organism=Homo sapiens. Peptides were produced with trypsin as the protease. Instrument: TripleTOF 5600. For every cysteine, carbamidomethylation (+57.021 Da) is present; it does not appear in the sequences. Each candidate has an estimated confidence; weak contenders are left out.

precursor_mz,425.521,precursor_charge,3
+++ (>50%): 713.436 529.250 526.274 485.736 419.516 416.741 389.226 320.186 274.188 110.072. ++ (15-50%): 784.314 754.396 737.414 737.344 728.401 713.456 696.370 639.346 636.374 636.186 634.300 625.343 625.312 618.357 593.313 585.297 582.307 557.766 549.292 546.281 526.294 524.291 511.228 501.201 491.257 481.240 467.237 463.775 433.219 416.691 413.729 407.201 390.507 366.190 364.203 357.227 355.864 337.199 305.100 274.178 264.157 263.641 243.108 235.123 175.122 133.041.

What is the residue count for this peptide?
11 amino acid residues.

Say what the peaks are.
y1 175.122
y2 274.188
y4 526.274
y4++ 263.641
y5 639.346
y5++ 320.186
y6 754.396
y8++ 485.736
y9++ 529.250
y10++ 557.766
b6 636.186
y6-NH3 737.344
y7-H2O++ 433.219
a1 133.041
p-H2O+++ 419.516
imm(H) 110.072

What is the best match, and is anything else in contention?
CGSSEDLHDVR (99%)